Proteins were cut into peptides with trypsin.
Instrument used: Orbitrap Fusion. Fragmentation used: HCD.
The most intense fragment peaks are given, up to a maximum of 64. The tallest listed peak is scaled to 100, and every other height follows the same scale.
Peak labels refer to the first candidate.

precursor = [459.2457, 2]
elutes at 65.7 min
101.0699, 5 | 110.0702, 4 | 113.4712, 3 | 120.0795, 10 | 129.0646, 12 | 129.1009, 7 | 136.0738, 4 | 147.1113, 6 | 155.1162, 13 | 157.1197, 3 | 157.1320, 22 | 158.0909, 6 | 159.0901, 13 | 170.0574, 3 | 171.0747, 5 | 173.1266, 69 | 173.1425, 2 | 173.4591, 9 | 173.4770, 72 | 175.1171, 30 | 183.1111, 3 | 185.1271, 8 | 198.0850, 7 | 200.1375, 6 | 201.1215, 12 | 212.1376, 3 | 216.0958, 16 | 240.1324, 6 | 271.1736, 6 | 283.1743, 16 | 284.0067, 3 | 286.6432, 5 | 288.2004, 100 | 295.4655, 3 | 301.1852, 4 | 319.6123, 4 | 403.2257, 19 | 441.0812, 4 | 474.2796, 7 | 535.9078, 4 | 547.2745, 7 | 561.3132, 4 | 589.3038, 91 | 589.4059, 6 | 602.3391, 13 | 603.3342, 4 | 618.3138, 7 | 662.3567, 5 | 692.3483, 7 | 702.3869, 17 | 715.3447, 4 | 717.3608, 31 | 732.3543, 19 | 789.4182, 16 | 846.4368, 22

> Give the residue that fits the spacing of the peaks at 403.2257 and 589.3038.
A residue mass of 186.0793, that of tryptophan (W), matches the observed gap of 186.0781.

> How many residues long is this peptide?
8 residues long.

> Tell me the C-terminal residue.
Arginine, symbol R.

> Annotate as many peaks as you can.
101.0699 is a2; 129.0646 is b2; 158.0909 is y1-NH3; 159.0901 is Imm-W; 173.1266 is SI-CO internal; 175.1171 is y1; 183.1111 is SI-H2O internal; 198.0850 is b3-H2O; 201.1215 is SI internal; 216.0958 is b3; 271.1736 is y2-NH3; 286.6432 is y4-NH3++; 288.2004 is y2; 403.2257 is y3; 589.3038 is y4; 702.3869 is y5; 789.4182 is y6; 846.4368 is y7

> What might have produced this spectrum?
AGSIWDLR [almost certain, 99%]

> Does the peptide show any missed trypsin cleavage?
Zero.

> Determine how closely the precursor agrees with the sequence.
The calculated m/z equals 459.2456; accordingly, the error equals +0.2 ppm.

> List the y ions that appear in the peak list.
y1, y2, y3, y4, y5, y6 and y7.

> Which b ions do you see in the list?
b2 and b3.